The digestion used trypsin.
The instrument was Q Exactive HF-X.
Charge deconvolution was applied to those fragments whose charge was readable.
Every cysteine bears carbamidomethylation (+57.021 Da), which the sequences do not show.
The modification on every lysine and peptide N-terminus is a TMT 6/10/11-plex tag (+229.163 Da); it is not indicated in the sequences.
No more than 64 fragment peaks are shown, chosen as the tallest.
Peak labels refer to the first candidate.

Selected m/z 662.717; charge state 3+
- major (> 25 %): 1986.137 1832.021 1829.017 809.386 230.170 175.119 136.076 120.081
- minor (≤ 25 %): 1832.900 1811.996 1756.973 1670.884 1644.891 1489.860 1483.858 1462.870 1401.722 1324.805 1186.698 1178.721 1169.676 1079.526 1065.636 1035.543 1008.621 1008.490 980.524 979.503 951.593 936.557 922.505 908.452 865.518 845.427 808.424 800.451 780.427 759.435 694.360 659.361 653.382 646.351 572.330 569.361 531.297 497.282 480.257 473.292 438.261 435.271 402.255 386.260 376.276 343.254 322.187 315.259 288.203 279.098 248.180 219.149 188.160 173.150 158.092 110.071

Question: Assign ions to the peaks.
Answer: immonium F (120.081); y1-17 (158.092); y1 (175.119); intact tag (230.170); a1 (315.259); b1 (343.254); y4-17 (480.257); y4 (497.282); internal GGPK (569.361); a5 (780.427); b5 (808.424); y6 (951.593); y7 (1008.621); b8 (1035.543); y8 (1065.636); y9 (1178.721); y12 (1483.858); b10 (1489.860); prec (1986.137)

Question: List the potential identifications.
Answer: LCGTFLGGPKPPQR
Probability correct: 0.99
Next best: n/a

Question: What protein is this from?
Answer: Cathepsin B (CTSB, P07858), residues 58 to 71.

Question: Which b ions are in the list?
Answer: b1, b5, b8 and b10.